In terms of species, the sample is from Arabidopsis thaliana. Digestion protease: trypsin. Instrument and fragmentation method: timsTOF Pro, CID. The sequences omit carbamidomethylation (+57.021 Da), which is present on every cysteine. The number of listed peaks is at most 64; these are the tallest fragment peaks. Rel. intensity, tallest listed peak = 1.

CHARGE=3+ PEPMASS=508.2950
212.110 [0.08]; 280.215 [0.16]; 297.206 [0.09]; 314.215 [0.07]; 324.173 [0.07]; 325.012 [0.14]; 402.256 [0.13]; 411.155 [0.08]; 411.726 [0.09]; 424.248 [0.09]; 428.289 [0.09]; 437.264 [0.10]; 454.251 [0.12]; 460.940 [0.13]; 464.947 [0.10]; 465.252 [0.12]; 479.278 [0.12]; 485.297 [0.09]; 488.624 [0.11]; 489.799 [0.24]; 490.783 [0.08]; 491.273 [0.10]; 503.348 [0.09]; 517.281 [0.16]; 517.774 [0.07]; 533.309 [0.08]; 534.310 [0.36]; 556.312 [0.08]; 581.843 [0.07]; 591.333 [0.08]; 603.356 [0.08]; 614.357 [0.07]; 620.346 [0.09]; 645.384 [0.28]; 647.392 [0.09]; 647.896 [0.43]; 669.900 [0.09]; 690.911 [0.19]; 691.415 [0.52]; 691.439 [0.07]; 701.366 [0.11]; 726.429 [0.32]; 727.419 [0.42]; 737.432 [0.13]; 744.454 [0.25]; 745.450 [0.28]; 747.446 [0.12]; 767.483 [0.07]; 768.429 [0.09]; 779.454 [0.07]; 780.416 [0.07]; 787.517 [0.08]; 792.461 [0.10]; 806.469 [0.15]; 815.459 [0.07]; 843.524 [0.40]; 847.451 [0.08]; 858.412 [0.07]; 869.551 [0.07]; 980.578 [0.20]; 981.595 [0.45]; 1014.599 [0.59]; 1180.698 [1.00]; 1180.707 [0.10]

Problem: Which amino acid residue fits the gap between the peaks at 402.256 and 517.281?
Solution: The peaks are 115.025 apart, matching aspartate (D) with residue mass 115.027.

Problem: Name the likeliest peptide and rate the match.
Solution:
* AASILSHVVKDNLR (99%)

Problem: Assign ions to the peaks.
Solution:
324.173 → internal SHV
402.256 → y3
460.940 → y12^3
517.281 → y4
534.310 → y9^2
581.843 → y10-18^2
647.392 → y11^2
690.911 → y12^2
726.429 → y13^2
727.419 → y6-17
744.454 → y6
779.454 → b8
843.524 → y7
980.578 → y8
1180.698 → y10